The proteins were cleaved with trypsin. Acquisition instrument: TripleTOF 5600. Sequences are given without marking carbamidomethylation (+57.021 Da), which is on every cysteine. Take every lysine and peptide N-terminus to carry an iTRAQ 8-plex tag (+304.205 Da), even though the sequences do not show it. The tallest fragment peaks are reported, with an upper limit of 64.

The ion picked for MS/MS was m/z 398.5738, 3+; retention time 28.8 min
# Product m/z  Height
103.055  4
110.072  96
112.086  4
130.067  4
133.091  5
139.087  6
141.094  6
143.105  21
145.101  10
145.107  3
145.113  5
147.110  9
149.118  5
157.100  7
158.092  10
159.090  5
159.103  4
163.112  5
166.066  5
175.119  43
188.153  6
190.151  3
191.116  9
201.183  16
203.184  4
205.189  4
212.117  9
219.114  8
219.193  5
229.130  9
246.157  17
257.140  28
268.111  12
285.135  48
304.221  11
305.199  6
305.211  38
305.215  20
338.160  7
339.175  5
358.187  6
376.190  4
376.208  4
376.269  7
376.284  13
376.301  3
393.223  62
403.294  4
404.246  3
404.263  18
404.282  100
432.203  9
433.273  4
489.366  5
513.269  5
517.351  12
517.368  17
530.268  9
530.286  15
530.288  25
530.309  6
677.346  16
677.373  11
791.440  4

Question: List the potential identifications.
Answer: VLFHFAR (prob. 99%)

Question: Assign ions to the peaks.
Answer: 175.119 is y(1) +R, 246.157 is y(2) +A, 393.223 is y(3) +F, 530.286 is y(4) +H, 677.346 is y(5) +F, 339.175 is y(5)++, 404.282 is b(1) +V, 517.368 is b(2) +L, 158.092 is y(1)-NH3, 229.130 is y(2)-NH3, 376.284 is a(1), 489.366 is a(2), 219.114 is int. FA, 257.140 is int. FH-CO, 285.135 is int. FH, 432.203 is int. FHF, 110.072 is H immonium, 112.086 is R-NH3 immonium, 305.215 is whole tag